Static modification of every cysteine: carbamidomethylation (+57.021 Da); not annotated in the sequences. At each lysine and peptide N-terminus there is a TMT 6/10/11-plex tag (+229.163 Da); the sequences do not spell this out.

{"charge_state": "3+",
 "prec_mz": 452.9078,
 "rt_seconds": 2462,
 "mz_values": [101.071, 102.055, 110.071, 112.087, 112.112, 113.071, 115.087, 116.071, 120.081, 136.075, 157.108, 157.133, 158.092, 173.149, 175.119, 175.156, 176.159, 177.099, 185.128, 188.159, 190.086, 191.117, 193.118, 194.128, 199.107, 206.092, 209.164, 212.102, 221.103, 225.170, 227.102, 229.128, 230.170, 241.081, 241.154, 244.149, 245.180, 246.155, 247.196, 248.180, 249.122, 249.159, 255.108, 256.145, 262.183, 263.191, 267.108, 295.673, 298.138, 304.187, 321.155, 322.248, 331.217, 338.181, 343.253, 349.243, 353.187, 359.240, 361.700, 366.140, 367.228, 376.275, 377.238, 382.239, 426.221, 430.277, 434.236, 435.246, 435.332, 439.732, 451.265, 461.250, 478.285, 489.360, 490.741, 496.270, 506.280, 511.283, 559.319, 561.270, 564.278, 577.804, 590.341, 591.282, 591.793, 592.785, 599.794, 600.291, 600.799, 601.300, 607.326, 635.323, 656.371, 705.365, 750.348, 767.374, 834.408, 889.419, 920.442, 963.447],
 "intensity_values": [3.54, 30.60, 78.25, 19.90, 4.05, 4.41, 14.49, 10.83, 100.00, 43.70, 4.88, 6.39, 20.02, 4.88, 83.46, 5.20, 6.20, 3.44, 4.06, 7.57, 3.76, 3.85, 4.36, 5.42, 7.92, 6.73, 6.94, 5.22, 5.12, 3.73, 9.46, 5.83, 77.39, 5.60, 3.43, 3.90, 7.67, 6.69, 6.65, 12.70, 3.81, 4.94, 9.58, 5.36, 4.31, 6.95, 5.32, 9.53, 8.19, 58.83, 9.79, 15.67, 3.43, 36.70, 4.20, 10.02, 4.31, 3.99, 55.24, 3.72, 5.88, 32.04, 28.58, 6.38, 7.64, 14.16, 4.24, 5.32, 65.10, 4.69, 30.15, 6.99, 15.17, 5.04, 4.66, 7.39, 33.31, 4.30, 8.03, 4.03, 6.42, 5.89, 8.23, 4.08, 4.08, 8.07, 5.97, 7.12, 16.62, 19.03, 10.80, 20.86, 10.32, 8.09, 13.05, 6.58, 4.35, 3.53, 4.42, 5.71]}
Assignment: FEEDRIYR, very high
Mods: only the fixed ones; Calculated monoisotopic mass: 1355.7037 Da; Precursor error: -1.5 ppm; Explained intensity: 55%; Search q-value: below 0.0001; Protein match: Acetyl-CoA carboxylase 1 (Acaca, Q5SWU9); Position in protein: 1363-1370; Measured neutral mass: 1355.702 Da; Residues the ladder does not order: none
Marked peaks: {"y(1)": 175.12, "y(2)": 338.18, "y(3)": 451.27, "y(4)^2": 304.19, "y(5)^2": 361.70, "y(6)^2": 426.22, "y(7)^2": 490.74, "b(1)": 377.24, "b(2)": 506.28, "b(3)": 635.32, "b(4)": 750.35, "y(1)-H2O": 157.11, "y(1)-NH3": 158.09, "y(2)-NH3": 321.16, "y(3)-NH3": 434.24, "y(4)-NH3": 590.34, "y(4)-NH3^2": 295.67, "y(5)-NH3": 705.37, "y(5)-NH3^2": 353.19, "y(6)-NH3": 834.41, "y(7)-NH3": 963.45, "b(5)-NH3": 889.42, "a(1)": 349.24, "a(2)": 478.29, "a(3)": 607.33, "imm E": 102.06, "imm R-NH3": 112.09, "imm F": 120.08, "imm Y": 136.08, "tag ion": 230.17}

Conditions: organism=Mus musculus. Enzyme: trypsin. Acquired on Q Exactive Plus with HCD.